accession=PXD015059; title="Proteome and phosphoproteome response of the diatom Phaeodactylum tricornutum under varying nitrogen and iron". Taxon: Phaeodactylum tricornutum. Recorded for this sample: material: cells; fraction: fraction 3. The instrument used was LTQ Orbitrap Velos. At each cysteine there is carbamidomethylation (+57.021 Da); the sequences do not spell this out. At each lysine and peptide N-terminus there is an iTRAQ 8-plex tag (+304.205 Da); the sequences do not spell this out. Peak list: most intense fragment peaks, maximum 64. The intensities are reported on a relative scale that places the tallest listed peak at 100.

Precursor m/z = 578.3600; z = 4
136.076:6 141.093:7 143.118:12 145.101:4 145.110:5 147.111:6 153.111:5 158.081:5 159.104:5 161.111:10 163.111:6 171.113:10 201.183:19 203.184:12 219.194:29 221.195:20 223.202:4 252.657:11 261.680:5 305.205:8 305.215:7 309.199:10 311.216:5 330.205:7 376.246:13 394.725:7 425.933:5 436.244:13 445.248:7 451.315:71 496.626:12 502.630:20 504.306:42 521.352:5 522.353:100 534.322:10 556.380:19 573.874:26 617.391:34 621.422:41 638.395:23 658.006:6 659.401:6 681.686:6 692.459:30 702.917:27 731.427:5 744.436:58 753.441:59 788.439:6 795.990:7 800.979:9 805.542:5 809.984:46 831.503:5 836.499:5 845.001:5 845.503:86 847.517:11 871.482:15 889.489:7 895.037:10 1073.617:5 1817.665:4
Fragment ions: y(1) 451.315; y(2) 522.353; y(2)^2 261.680; y(3) 621.422; y(3)^2 311.216; y(4) 692.459; y(5) 805.542; y(10)^2 847.517; b(1) 376.246; b(2) 504.306; b(3) 617.391; b(5)^2 573.874; b(6)^2 638.395; b(7)^2 702.917; b(8)^2 753.441; b(9)^2 809.984; b(10)^2 845.503; b(11)^2 895.037; b(8)-18^2 744.436; b(9)-18^2 800.979; b(10)-18^2 836.499; internal AV-28 143.118; internal AV 171.113; internal PKE 659.401; internal PKEE 788.439; internal PKEET 889.489; tag ion 305.215
Putative peptide: AQLPKEETLAVAK (confidence 0.99)
Modifications: only the fixed ones
Chemical formula: C83[13C]21H180N25[15N]3O29
Calculated monoisotopic mass: 2309.4087 Da
Explained intensity: 69%
Cleavages seen: 11 of 12
Order not fixed by the main ion series: P4-K5